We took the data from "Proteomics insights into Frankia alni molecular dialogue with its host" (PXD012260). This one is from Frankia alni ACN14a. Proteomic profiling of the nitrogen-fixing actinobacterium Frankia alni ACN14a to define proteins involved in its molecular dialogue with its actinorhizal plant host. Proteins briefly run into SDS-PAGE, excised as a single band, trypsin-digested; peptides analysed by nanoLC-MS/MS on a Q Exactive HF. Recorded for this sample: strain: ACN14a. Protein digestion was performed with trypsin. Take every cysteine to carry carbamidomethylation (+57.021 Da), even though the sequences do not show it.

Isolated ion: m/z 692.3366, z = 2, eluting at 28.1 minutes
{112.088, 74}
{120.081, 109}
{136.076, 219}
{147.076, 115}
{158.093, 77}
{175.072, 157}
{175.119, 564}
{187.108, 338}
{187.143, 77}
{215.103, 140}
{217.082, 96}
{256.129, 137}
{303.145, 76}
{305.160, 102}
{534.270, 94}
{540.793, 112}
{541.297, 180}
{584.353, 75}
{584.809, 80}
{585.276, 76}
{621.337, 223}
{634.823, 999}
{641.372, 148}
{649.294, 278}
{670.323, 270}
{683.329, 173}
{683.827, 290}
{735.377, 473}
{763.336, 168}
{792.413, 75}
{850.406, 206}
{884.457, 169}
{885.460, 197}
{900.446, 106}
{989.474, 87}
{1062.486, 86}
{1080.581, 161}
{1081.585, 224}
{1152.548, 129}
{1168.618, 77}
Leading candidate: DVYRDNPTTFR
Certainty: near certain, 99%
Mods: none | Formula: C60H90N18O20 | Calculated monoisotopic mass: 1382.6579 Da | Explained intensity: 65% | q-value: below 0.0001 | Protein: Phosphoketolase (FRAAL3470, Q0RK45) | Location: 430-440 | Order not shown by the fragments: Y3-R4, P7-T9
Fragment annotation: 175.119: y1 | 621.337: y5 | 735.377: y6 | 850.406: y7 | 634.823: y10++ | 215.103: b2 | 534.270: b4 | 649.294: b5 | 763.336: b6 | 1062.486: b9 | 158.093: y1-NH3 | 305.160: y2-NH3 | 989.474: y8-NH3 | 1152.548: y9-NH3 | 187.108: a2 | 683.329: precursor-H2O++ | 683.827: precursor-NH3++ | 112.088: immonium R-NH3 | 120.081: immonium F | 136.076: immonium Y
Apparently also in the isolation window: SSVDTITSNSPVGGEGPPSKR, 3+, precursor 691.35. Ions: 175.072: b2 | 584.353: y5 | 641.372: y6 | 884.457: y9 | 1080.581: y11